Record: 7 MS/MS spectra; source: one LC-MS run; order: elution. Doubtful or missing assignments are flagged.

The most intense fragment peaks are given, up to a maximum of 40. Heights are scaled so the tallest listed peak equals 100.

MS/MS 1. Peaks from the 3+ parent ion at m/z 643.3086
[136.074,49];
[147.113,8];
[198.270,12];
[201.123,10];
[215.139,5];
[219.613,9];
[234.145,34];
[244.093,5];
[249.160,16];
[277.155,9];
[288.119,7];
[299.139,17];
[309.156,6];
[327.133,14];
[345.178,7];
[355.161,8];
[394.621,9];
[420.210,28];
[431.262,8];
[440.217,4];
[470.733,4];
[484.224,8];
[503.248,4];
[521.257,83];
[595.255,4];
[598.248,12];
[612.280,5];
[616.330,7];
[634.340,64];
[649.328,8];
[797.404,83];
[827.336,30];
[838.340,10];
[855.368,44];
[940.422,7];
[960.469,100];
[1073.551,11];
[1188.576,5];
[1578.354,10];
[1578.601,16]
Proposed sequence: M[Oxidation]KPE[Dehydrated]QQDIYYITGESK
Match confidence: 60%
Also possible: MKP[Oxidation]E[Dehydrated]QQDIYYITGESK, probability 25%; other, probability 15%
Too few site-determining ions to place the modification firmly.
Peaks accounted for (best match):
147.113: y1
234.145: y2
420.210: y4
521.257: y5
634.340: y6
797.404: y7
960.469: y8
1073.551: y9
1188.576: y10
484.224: b4
612.280: b5
855.368: b7
345.178: y3-H2O
503.248: y5-H2O
616.330: y6-H2O
595.255: b5-NH3
838.340: b7-NH3
215.139: internal-IT
244.093: internal-QD
249.160: internal-IY-CO
277.155: internal-IY
288.119: internal-TGE
299.139: internal-YY-CO
327.133: internal-YY
440.217: internal-IYY
136.074: Imm-Y

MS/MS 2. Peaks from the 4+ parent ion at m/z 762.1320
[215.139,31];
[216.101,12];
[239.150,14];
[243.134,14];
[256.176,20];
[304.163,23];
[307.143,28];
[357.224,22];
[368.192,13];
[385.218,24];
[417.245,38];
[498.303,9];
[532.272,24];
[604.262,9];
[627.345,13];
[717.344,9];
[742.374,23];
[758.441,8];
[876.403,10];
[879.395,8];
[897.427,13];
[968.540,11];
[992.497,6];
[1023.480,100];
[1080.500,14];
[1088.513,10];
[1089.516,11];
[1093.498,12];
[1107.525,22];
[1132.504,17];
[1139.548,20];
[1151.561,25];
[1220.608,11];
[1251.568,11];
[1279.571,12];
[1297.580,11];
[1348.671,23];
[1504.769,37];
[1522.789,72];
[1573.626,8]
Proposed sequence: ELAQQH[Carbamidomethyl]DVDGFLVGGASLKPEFTEIC[Carbamidomethyl]K
Match confidence: 30%
Also possible: other, probability 70%
Peaks accounted for:
307.143: y2
1023.480: y8
243.134: b2
879.395: b7
1093.498: b9
1297.580: b11
1132.504: b10-H2O
1279.571: b11-H2O
215.139: a2
604.262: internal-PEFTE
717.344: internal-PEFTEI

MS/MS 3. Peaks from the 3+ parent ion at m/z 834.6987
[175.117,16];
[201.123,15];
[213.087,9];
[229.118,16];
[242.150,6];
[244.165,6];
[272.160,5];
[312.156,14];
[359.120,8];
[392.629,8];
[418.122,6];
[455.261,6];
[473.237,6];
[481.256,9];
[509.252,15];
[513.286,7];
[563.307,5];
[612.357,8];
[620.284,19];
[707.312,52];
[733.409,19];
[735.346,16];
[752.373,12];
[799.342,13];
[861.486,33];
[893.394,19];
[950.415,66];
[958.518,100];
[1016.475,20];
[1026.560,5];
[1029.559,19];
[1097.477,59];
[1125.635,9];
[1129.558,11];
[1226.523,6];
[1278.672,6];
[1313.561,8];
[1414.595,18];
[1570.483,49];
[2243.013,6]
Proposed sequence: [Carbamidomethyl]-LTNSPC[Carbamidomethyl]C[Carbamidomethyl]VVTSEFGWSANMER
Match confidence: 70%
Also possible: other, probability 30%
Peaks accounted for:
175.117: y1
620.284: y5
707.312: y6
893.394: y7
950.415: y8
1097.477: y9
1226.523: y10
1313.561: y11
1414.595: y12
272.160: b2
473.237: b4
244.165: a2
418.122: internal-PC[Carbamidomethyl]C[Carbamidomethyl]

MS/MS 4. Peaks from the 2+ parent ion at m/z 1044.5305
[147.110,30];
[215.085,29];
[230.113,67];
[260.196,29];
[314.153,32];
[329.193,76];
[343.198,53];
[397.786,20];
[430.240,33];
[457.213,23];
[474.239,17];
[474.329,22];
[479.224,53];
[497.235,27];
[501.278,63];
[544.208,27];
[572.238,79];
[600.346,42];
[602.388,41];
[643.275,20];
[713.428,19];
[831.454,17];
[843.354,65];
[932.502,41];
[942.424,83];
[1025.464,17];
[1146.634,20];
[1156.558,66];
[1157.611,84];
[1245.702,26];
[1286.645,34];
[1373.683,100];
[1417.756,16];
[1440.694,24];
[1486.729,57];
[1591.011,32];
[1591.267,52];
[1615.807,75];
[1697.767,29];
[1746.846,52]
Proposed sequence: M[Oxidation]LVD[Dehydrated]DVGDVTITNDGATILK
Match confidence: 60%
Also possible: M[Oxidation]LVDD[Dehydrated]VGDVTITNDGATILK, probability 15%; other, probability 25%
Too few site-determining ions to place the modification firmly.
Peaks accounted for (best match):
147.110: y1
260.196: y2
474.329: y4
602.388: y6
831.454: y8
932.502: y9
1146.634: y11
1245.702: y12
1417.756: y14
457.213: b4
572.238: b5
843.354: b8
942.424: b9
1156.558: b11
1025.464: b10-H2O
1697.767: b17-H2O
230.113: internal-GAT
343.198: internal-GATI

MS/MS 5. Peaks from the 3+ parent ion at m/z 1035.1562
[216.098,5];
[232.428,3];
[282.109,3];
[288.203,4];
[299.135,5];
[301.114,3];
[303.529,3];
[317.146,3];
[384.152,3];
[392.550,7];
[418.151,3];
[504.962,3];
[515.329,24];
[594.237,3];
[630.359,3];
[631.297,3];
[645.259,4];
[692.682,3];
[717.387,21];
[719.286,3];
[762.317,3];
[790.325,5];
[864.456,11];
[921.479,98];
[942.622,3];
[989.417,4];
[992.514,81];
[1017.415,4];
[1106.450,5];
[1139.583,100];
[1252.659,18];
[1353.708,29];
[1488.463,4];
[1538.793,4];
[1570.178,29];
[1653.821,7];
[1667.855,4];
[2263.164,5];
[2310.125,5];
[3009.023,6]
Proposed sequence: QSTPSC[Carbamidomethyl]TC[Carbamidomethyl]LAWSADGQTLFAGFSDNLIR
Match confidence: 90%
Intensity explained: 81%; Backbone bonds with an ion: 16 of 27
Peaks accounted for:
288.203: y2
515.329: y4
630.359: y5
717.387: y6
864.456: y7
921.479: y8
992.514: y9
1139.583: y10
1252.659: y11
1353.708: y12
1538.793: y14
1653.821: y15
216.098: b2
317.146: b3
762.317: b7
1106.450: b10
299.135: b3-H2O
1017.415: b9-H2O
301.114: internal-DGQ
719.286: internal-PSC[Carbamidomethyl]TC[Carbamidomethyl]L

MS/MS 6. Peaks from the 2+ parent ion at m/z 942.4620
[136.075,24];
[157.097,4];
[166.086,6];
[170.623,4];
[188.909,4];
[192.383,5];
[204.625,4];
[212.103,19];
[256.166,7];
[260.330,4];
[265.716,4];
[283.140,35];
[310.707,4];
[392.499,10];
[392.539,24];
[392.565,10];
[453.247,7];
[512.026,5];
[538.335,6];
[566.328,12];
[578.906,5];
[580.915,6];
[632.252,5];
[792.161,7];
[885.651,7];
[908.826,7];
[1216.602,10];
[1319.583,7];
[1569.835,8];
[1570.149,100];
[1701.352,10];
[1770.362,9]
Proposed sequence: PNAIGIDLGTTYSC[Carbamidomethyl]VGVF
Match confidence: 90%
Intensity explained: 30%; Backbone bonds with an ion: 5 of 17
Peaks accounted for:
166.086: y1
212.103: b2
283.140: b3
453.247: b5
566.328: b6
538.335: a6
256.166: internal-VGV
136.075: Imm-Y

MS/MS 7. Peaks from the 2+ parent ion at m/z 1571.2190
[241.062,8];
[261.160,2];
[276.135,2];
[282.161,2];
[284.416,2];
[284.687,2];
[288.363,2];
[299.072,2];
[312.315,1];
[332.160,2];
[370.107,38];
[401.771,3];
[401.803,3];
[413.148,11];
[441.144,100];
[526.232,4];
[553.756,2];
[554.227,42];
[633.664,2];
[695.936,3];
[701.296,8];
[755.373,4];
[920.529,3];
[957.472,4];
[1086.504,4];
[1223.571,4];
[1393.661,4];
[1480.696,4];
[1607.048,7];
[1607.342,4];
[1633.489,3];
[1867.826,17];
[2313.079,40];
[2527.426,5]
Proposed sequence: C[Pyro-carbamidomethyl]PEALFQPSFLGMEASGIHETTYNSIMK
Match confidence: 40%
Also possible: other, probability 60%
Peaks accounted for:
755.373: y6
957.472: y8
1086.504: y9
1223.571: y10
1393.661: y12
1480.696: y13
2313.079: y21
241.062: b2
370.107: b3
441.144: b4
554.227: b5
701.296: b6
413.148: a4
526.232: a5
261.160: internal-LF
276.135: internal-FQ
332.160: internal-PSF

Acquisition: Organism: Schistosoma mansoni. Conditions of this sample: material: esophageal fragment; time: adult, 45 days after mouse infection. Cleaved with trypsin.